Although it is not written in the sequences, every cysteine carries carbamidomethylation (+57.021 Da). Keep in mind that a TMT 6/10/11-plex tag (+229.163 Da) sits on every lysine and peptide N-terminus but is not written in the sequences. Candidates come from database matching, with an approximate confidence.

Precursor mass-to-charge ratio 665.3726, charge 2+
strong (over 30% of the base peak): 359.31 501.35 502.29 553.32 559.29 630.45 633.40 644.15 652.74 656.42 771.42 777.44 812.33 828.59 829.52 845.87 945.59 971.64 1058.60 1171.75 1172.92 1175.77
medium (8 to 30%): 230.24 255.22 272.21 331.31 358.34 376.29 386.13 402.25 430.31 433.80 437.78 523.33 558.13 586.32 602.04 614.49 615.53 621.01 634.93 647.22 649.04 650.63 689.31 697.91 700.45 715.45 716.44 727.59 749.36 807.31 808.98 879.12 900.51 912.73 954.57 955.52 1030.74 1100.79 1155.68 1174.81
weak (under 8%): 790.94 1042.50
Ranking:
#1 EAEAFPALPR (prob. 0.99)
Modifications: only the fixed ones | Chemical formula: C58[13C]4H97N14[15N]O17 | Precursor error: +1.1 ppm | Cleavages seen: 8 of 9 | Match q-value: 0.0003 | Protein match: Zinc finger protein (PAPYR_4859, A0ABQ8UP74) | Residues: 789-798 | Order taken from the database: P6-A7
Assignments:
272.21 y2
553.32 y5
700.45 y6
771.42 y7
900.51 y8
971.64 y9
359.31 b1
430.31 b2
559.29 b3
630.45 b4
777.44 b5
945.59 b7
1058.60 b8
1155.68 b9
255.22 y2-NH3
954.57 y9-NH3
331.31 a1
402.25 a2
656.42 precursor-H2O++

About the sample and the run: organism=Paratrimastix pyriformis. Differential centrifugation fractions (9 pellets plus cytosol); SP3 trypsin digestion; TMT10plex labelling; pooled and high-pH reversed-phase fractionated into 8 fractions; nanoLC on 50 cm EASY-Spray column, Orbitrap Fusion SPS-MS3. Conditions of this sample: material: cells; tmt channels: differential centrifugation subcellular fractions (LOPIT). Digestion protease: trypsin. Recorded with CID fragmentation (instrument: Orbitrap Fusion). Low-resolution MS/MS; allow 0.5 m/z on fragment masses.